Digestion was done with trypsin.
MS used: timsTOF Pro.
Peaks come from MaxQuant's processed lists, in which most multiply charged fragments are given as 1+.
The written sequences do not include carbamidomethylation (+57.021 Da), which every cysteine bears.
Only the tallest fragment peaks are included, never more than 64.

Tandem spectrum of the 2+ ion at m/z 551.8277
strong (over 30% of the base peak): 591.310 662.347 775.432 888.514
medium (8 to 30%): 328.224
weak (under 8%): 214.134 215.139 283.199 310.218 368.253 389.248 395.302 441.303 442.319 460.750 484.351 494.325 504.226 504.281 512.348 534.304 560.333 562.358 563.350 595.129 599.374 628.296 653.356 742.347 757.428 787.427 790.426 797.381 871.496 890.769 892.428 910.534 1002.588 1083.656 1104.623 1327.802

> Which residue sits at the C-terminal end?
The residue is arginine (R).

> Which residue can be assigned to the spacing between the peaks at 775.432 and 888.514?
Gap 113.082: leucine or isoleucine (L/I), residue mass 113.084.

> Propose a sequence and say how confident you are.
TIILASDK[hydroxyisobutyryl]R, 0.90

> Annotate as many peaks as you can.
215.139 b2 | 310.218 b3-H2O | 328.224 b3 | 389.248 y2 | 441.303 b4 | 484.351 a5 | 494.325 b5-H2O | 504.281 y3 | 512.348 b5 | 591.310 y4 | 599.374 b6 | 662.347 y5 | 757.428 y6-H2O | 775.432 y6 | 871.496 y7-NH3 | 888.514 y7 | 910.534 b8-H2O

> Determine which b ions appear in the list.
b2, b3, b4, b5 and b6.

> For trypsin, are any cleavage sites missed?
No missed sites.